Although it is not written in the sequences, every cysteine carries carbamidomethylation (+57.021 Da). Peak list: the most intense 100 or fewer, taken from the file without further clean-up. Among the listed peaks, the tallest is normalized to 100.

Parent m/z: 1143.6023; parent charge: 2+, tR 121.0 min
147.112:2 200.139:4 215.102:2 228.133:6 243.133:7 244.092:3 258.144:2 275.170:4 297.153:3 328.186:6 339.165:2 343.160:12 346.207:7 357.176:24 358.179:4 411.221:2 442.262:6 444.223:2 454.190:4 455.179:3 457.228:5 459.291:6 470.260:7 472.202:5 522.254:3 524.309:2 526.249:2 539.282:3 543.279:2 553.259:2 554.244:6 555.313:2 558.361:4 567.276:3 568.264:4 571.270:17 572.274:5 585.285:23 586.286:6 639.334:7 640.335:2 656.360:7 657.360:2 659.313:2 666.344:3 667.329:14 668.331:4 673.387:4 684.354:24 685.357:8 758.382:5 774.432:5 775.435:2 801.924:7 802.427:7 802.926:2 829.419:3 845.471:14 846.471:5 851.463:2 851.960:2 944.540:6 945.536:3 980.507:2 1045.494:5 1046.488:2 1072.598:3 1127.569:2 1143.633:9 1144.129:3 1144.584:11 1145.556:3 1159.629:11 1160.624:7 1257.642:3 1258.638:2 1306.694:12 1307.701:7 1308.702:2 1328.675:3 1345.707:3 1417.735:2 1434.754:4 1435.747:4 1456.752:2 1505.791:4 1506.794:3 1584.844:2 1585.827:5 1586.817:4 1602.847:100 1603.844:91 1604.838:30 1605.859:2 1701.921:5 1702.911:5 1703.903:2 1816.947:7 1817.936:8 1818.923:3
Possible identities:
1. LENIDVPAQFSQVATDVLAQK (99%)
Elemental formula: C101H164N26O34; Explained intensity: 82%; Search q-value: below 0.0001; Measured neutral mass: 2285.190 Da; Stretches of unproven order: L1-E2
Annotated peaks:
m/z 147.112: y1
m/z 275.170: y2
m/z 346.207: y3
m/z 459.291: y4
m/z 558.361: y5
m/z 673.387: y6
m/z 774.432: y7
m/z 845.471: y8
m/z 944.540: y9
m/z 1072.598: y10
m/z 1159.629: y11
m/z 1306.694: y12
m/z 1434.754: y13
m/z 1505.791: y14
m/z 1602.847: y15
m/z 801.924: y15²⁺
m/z 1701.921: y16
m/z 851.463: y16²⁺
m/z 1816.947: y17
m/z 243.133: b2
m/z 357.176: b3
m/z 470.260: b4
m/z 585.285: b5
m/z 684.354: b6
m/z 980.507: b9
m/z 1127.569: b10
m/z 258.144: y2-NH3
m/z 442.262: y4-NH3
m/z 656.360: y6-NH3
m/z 1417.735: y13-NH3
m/z 1584.844: y15-H2O
m/z 1585.827: y15-NH3
m/z 339.165: b3-H2O
m/z 567.276: b5-H2O
m/z 568.264: b5-NH3
m/z 666.344: b6-H2O
m/z 667.329: b6-NH3
m/z 200.139: int. NI-CO
m/z 215.102: int. DV
m/z 228.133: int. NI
m/z 244.092: int. EN
m/z 297.153: int. PAQ
m/z 328.186: int. IDV
m/z 343.160: int. NID
m/z 444.223: int. PAQF
m/z 472.202: int. ENID
m/z 659.313: int. PAQFSQ
m/z 358.179: b3+i
m/z 586.286: b5+i
m/z 657.360: y6-NH3+i
m/z 668.331: b6-NH3+i
m/z 685.357: b6+i
m/z 775.435: y7+i
m/z 802.427: y15²⁺+i
m/z 802.926: y15²⁺+2i
m/z 846.471: y8+i
m/z 851.960: y16²⁺+i
m/z 945.536: y9+i
m/z 1160.624: y11+i
m/z 1307.701: y12+i
m/z 1308.702: y12+2i
m/z 1435.747: y13+i
m/z 1506.794: y14+i
m/z 1603.844: y15+i
m/z 1604.838: y15+2i
m/z 1702.911: y16+i
m/z 1703.903: y16+2i
m/z 1817.936: y17+i

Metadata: The proteins underwent trypsin digestion. Measured on Orbitrap Exploris 480 (HCD).